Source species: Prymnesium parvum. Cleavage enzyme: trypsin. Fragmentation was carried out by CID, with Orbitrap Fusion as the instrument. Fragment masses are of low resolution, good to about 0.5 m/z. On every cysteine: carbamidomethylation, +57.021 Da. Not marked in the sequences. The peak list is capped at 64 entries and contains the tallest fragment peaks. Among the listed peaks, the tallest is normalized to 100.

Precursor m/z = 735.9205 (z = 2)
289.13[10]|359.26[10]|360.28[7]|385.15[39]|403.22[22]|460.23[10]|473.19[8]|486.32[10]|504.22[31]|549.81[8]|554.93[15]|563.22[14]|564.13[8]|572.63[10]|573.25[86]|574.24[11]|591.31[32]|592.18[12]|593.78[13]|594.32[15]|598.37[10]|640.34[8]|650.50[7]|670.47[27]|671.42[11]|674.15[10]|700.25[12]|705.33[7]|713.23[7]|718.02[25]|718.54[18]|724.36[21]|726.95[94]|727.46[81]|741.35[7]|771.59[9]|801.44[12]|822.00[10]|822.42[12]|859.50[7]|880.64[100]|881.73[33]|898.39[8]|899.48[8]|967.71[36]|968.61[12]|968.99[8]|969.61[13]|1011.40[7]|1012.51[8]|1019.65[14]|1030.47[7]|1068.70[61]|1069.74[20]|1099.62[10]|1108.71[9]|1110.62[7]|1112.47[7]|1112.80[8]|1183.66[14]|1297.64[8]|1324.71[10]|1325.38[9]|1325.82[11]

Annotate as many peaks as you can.
mz,ion
359.26,y3 +LVK
460.23,y4 +T
670.47,y6 +PL
880.64,y8 +PL
967.71,y9 +S
1068.70,y10 +T
403.22,b4
504.22,b5 +T
591.31,b6 +S
801.44,b8 +PL
898.39,b9 +P
1324.71,b13
385.15,b4-H2O
486.32,b5-H2O
573.25,b6-H2O
563.22,a6
726.95,parent-H2O++
574.24,b6-H2O isotope
592.18,b6 isotope
671.42,y6 isotope
881.73,y8 isotope
968.61,y9 isotope
1069.74,y10 isotope

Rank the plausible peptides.
(ac)-TSTATSPLPLTLVK [99%]

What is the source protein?
Polycystin cation channel PKD1/PKD2 domain-containing protein (AB1Y20_016812, A0AB34IC18), residues 2 to 15.

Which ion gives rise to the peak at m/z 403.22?
The m/z 403.22 peak is b4, meaning the first 4 residues (TSTA), charge 1+.

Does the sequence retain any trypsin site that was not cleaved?
Zero.

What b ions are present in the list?
b4, b5, b6, b8, b9 and b13.